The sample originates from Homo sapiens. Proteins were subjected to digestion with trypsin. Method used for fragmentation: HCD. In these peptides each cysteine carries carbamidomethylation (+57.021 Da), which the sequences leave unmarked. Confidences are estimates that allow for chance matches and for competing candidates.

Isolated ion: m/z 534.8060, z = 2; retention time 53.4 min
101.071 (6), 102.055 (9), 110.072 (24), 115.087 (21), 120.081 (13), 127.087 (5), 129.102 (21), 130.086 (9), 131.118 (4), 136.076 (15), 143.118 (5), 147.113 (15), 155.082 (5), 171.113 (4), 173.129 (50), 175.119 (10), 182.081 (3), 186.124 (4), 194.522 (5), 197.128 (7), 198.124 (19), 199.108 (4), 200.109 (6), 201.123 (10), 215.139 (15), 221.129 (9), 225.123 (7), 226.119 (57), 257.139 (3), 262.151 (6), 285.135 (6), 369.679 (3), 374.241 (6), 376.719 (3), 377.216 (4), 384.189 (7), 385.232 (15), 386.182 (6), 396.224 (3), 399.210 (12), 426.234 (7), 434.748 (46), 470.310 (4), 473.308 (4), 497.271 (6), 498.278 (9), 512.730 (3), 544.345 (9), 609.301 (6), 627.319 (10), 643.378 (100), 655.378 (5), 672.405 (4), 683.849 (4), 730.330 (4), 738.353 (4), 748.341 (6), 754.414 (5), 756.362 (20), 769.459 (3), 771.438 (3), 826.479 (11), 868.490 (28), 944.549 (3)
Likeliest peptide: SIPQPTNALK, 90%
Modified residues: none; Chemical formula: C47H81N13O15; Calculated monoisotopic mass: 1067.5975 Da; Bonds covered: 4 of 9; From protein: Disheveled-associated activator of morphogenesis 1 (DAAM1, Q9Y4D1); Precursor neutral mass: 1067.597 Da
Annotation:
101.071 6 imm(Q)
102.055 9 unknown
110.072 24 unknown
115.087 21 unknown
120.081 13 unknown
127.087 5 unknown
129.102 21 y1-H2O
130.086 9 y1-NH3
131.118 4 unknown
136.076 15 unknown
143.118 5 unknown
147.113 15 y1
155.082 5 unknown
171.113 4 unknown
173.129 50 a2
175.119 10 unknown
182.081 3 unknown
186.124 4 unknown
194.522 5 unknown
197.128 7 unknown
198.124 19 unknown
199.108 4 unknown
200.109 6 unknown
201.123 10 b2
215.139 15 unknown
221.129 9 unknown
225.123 7 unknown
226.119 57 unknown
257.139 3 unknown
262.151 6 unknown
285.135 6 unknown
369.679 3 unknown
374.241 6 unknown
376.719 3 unknown
377.216 4 y7-H2O 2+
384.189 7 internal PTNA
385.232 15 unknown
386.182 6 unknown
396.224 3 unknown
399.210 12 unknown
426.234 7 b4
434.748 46 y8 2+
470.310 4 unknown
473.308 4 unknown
497.271 6 internal PTNAL
498.278 9 unknown
512.730 3 unknown
544.345 9 unknown
609.301 6 internal PQPTNA
627.319 10 unknown
643.378 100 y6
655.378 5 unknown
672.405 4 unknown
683.849 4 unknown
730.330 4 unknown
738.353 4 unknown
748.341 6 unknown
754.414 5 y7-NH3
756.362 20 unknown
769.459 3 unknown
771.438 3 y7
826.479 11 unknown
868.490 28 y8
944.549 3 unknown